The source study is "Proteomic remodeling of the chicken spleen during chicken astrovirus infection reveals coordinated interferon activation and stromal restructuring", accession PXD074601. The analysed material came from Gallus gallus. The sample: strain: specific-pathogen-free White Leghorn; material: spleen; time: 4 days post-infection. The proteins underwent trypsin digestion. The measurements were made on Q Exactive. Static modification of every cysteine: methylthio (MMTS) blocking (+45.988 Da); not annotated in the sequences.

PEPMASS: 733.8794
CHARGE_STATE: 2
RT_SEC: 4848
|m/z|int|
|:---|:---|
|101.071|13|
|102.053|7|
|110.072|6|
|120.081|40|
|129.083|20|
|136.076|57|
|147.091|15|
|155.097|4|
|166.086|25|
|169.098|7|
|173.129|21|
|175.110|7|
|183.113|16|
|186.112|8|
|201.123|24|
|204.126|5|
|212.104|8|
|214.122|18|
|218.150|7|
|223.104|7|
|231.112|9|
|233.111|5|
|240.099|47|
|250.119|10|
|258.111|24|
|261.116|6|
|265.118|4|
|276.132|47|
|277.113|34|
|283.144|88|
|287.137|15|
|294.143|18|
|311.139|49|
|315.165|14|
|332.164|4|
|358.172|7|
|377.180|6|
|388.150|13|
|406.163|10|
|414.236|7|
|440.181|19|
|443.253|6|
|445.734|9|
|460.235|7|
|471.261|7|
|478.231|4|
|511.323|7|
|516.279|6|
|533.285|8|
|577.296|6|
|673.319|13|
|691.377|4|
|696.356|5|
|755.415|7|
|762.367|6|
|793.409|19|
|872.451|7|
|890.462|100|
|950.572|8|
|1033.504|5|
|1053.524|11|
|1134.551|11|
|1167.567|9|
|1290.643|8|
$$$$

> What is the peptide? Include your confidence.
VTVNYPPYISDAK (0.99)

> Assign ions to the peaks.
890.462 y8; 136.076 imm. Y; 201.123 b2; 173.129 a2; 793.409 y7; 183.113 b2-H2O; 315.165 y3-H2O; 673.319 internal PPYISD; 1053.524 y9; 445.734 y8^2+; 1167.567 y10; 218.150 y2; 471.261 internal PPYI; 414.236 b4; 872.451 y8-H2O; 377.180 internal VNY; 577.296 b5; 696.356 y6; 478.231 internal TVNY

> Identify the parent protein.
Protein CEPU-1 (Q90773), residues 215 to 227; it is shared, with other genes numbering 4.